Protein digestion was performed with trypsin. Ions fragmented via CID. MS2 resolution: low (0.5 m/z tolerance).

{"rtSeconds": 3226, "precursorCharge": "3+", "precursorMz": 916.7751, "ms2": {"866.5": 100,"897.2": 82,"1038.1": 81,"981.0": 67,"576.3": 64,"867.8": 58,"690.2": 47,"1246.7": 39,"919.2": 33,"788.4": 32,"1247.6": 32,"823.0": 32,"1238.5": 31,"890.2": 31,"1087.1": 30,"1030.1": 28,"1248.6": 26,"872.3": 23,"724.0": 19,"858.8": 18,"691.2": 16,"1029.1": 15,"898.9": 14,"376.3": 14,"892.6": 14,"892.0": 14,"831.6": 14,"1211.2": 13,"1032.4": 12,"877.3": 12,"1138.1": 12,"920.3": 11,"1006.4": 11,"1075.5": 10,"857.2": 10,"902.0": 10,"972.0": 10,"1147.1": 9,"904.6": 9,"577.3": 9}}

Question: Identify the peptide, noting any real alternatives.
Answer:
- (tmt)-ESEDNDLGK(tmt)ES(ph)EGEDSLK(tmt) (confidence 98%)

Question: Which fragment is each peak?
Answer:
ion	m/z
y1	376.3
y3	576.3
y3 isotope	577.3
b4	690.2
b9 2+	724.0
b10 2+	788.4
b11-H3PO4 2+	823.0
y11 2+	858.8
y12-H3PO4 2+	866.5
b11 2+	872.3
y6	877.3
b6	919.2
b6 isotope	920.3
y7	1006.4
y14 2+	1030.1
b7	1032.4
b15-H3PO4 2+	1038.1
y8-H3PO4	1075.5
b15 2+	1087.1
b17-H3PO4 2+	1138.1